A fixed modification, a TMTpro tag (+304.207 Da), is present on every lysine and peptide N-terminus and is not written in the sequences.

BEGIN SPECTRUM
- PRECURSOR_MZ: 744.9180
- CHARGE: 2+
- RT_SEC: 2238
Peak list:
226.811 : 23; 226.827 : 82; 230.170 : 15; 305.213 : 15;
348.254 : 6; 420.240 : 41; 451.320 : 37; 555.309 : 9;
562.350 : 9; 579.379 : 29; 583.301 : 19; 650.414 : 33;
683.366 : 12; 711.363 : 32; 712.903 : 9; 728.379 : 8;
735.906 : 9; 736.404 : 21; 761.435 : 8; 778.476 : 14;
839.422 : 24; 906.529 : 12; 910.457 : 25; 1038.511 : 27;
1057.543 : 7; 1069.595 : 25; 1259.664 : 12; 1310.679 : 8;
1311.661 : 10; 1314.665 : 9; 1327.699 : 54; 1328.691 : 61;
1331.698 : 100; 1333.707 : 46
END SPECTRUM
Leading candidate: DYQQAQK
P(correct): 99%
Other possibilities: none found
PTMs: only the fixed ones; Theoretical neutral mass: 1487.8229 Da; Mass error: -1.0 ppm; Intensity explained: 46%; Bonds covered: 6 of 6; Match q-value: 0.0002; Residues the ladder does not order: none
Marked peaks:
305.213 → intact tag
420.240 → b1
451.320 → y1
555.309 → a2
562.350 → y2-NH3
579.379 → y2
583.301 → b2
650.414 → y3
683.366 → a3
711.363 → b3
735.906 → p-H2O(2+)
736.404 → p-NH3(2+)
778.476 → y4
839.422 → b4
906.529 → y5
910.457 → b5
1038.511 → b6
1069.595 → y6

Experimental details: The protease here was trypsin. Run on Orbitrap Fusion Lumos.